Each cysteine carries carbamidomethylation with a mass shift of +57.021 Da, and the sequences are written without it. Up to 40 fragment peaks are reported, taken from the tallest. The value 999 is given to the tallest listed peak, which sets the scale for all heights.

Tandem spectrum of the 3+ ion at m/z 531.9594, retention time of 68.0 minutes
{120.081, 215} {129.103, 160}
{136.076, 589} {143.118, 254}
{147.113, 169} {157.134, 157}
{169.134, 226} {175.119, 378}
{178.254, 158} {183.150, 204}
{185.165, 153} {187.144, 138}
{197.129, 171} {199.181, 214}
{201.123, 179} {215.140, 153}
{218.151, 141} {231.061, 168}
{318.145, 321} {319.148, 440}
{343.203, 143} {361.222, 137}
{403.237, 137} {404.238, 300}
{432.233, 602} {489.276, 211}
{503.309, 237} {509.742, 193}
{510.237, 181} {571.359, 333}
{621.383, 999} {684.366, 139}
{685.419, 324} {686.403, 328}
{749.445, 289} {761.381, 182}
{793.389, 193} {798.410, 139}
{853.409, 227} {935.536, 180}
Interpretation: DDLTTLSVQPVIHR
Estimated probability: 0.90
Intensity explained: 20%
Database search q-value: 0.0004
From protein: Bifunctional protein PyrR (pyrR, Q2RK44)
Observed mass: 1592.856 Da
Order not shown by the fragments: L3-L6, S7-V8, P10-H13
Ion assignments: y1 = 175.119, b2 = 231.061, y5 = 621.383, y6 = 749.445, y8 = 935.536

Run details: The sample comes from Moorella thermoacetica ATCC 39073. Sample conditions: strain: ATCC 39073. Proteolysis was carried out with trypsin. Spectra from Orbitrap Fusion Lumos, fragmentation method HCD.